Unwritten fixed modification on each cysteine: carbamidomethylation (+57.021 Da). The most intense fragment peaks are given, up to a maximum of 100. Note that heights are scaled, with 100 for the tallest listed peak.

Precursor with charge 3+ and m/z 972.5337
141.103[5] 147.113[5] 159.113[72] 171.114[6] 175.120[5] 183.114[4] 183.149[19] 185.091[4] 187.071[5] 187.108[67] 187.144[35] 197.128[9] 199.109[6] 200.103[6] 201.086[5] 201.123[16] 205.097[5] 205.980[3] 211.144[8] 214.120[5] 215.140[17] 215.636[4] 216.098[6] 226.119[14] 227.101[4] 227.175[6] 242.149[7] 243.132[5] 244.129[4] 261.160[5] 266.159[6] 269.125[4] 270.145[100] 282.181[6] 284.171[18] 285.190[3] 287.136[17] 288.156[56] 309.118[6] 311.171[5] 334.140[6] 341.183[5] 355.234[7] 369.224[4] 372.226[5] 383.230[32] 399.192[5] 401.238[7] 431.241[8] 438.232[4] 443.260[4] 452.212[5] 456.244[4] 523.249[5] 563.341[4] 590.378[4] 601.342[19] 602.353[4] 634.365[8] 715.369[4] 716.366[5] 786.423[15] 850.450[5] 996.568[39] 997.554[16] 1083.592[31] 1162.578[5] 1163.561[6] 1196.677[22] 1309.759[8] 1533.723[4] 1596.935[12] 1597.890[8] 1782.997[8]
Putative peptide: SVTIFGESAGAISVSSLILSPIANGLFHK (prob. 0.99)
Modified residues: none
Formula: C133H215N33O40
Precursor error: -0.4 ppm
Intensity explained: 77%
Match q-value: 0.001
Observed mass: 2914.579 Da
Peak assignments: y1 = 147.113, a2 = 159.113, int. GL = 171.114, int. VT-H2O = 183.114, int. PI-CO = 183.149, int. SP = 185.091, int. GE = 187.071, b2 = 187.108, int. TI-CO = 187.144, int. TI-H2O = 197.128, int. AGA = 200.103, int. VT = 201.123, int. FG = 205.097, int. PI = 211.144, int. TI = 215.140, int. SAG = 216.098, int. LI = 227.175, int. GAI = 242.149, int. IF = 261.160, y2-H2O = 266.159, b3-H2O = 270.145, int. PIA = 282.181, y2 = 284.171, int. SAGA = 287.136, b3 = 288.156, int. FGE = 334.140, b4-H2O = 383.230, b4 = 401.238, y3 = 431.241, y5 = 601.342, b7-H2O = 716.366, y7 = 786.423, y9 = 996.568, y10 = 1083.592, y11 = 1196.677, y12 = 1309.759, y17 = 1782.997

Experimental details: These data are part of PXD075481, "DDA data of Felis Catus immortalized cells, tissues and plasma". Sample from Felis catus. The sample: material: brain tissue; health: healthy. Peptides were produced with trypsin as the protease. MS/MS on Q Exactive HF, fragmentation by HCD.